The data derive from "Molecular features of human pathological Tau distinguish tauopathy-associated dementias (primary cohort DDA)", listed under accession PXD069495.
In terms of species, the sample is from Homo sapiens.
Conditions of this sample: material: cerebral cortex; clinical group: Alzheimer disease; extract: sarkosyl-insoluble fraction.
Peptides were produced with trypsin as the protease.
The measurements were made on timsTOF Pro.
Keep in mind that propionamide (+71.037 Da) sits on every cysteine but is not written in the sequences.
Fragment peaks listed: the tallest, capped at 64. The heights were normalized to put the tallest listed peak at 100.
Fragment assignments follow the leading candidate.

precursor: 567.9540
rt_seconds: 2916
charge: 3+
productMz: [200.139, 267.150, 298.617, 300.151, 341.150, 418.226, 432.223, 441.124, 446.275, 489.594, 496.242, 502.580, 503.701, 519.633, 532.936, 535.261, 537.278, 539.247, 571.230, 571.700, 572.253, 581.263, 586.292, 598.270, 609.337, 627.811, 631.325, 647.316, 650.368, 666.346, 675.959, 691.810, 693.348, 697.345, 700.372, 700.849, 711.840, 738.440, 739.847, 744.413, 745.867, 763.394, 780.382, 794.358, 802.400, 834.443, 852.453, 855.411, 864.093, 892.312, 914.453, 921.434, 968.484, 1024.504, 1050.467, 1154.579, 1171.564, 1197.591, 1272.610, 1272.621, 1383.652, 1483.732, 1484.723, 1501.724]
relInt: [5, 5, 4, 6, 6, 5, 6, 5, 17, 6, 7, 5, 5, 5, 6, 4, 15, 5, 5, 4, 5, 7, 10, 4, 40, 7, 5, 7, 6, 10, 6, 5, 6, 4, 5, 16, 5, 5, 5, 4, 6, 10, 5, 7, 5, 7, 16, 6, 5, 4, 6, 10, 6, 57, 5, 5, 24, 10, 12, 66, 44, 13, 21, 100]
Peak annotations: {"446.275": "y4", "609.337": "y5 +Y", "852.453": "y7 +DK", "1024.504": "y9 +GD", "1171.564": "y10 +F", "586.292": "y10(2+)", "1272.621": "y11 +T", "700.849": "y12(2+) +Q", "1501.724": "y13 +T", "834.443": "y7-H2O", "418.226": "y7-NH3(2+)", "627.811": "y11-H2O(2+)", "1383.652": "y12-NH3", "1483.732": "y13-H2O", "1484.723": "y13-NH3"}
Sequences that fit:
- SLTQTFGDDKYSLAR [0.99]
Mods: none | Error: +1.9 ppm | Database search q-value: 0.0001 | Protein match: DIS3-like exonuclease 2 (DIS3L2, Q8IYB7) | Residues: 643-657 | Taxon: Homo sapiens | Neutral mass: 1700.840 Da | Residues the ladder does not order: S1-L2, G7-D8, D9-K10, S12-R15